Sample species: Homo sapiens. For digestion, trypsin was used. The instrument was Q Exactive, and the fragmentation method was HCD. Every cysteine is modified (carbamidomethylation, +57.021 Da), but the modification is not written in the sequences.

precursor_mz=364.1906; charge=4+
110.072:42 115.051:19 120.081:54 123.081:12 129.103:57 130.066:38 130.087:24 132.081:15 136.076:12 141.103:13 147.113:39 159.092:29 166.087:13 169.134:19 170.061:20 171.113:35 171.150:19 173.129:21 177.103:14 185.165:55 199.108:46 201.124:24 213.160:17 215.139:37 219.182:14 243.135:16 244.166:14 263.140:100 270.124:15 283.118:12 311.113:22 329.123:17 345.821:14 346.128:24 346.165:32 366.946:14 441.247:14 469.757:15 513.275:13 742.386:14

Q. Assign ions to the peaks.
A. 129.103 -> y1-H2O, 110.072 -> imm H, 147.113 -> y1, 215.139 -> a2, 346.165 -> y3-NH3, 159.092 -> imm W, 130.087 -> y1-NH3, 243.135 -> b2, 469.757 -> y7++, 742.386 -> y5, 513.275 -> y8++

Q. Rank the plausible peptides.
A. LEWSPVHK(gg)SEK
Posterior probability: 0.98

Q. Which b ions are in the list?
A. b2.